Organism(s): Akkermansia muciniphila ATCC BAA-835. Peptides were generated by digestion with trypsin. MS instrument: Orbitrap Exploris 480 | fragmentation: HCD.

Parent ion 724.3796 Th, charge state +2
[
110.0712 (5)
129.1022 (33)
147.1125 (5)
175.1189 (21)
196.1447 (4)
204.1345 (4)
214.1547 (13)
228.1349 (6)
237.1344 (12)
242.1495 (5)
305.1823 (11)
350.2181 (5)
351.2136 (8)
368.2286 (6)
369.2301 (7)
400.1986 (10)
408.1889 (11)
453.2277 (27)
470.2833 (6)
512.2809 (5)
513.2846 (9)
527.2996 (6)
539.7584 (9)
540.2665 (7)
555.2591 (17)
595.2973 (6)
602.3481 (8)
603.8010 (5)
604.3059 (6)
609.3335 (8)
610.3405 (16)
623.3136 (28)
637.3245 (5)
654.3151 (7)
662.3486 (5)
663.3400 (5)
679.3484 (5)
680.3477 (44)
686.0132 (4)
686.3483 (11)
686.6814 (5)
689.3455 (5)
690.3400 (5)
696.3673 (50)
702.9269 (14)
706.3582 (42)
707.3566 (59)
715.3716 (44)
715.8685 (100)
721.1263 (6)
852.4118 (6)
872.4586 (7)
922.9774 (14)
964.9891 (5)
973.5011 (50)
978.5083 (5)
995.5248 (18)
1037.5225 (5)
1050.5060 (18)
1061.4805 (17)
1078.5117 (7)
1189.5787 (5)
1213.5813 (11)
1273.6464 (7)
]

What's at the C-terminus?
Arginine, symbol R.

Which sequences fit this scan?
1) QIKPEQRDFMR (confidence 99%)

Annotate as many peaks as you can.
175.12 (y1) | 214.15 (a2) | 242.15 (b2) | 453.23 (y3) | 539.76 (y8++) | 595.30 (y9-NH3++) | 603.80 (y9++) | 604.31 (y9++ M+1) | 637.32 (b10++) | 715.37 (precursor-H2O++) | 715.87 (precursor-NH3++) | 852.41 (y6) | 978.51 (b8-NH3) | 995.52 (b8) | 1061.48 (y8-NH3) | 1078.51 (y8) | 1189.58 (y9-NH3) | 1273.65 (b10)

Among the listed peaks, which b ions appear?
b2, b8 and b10.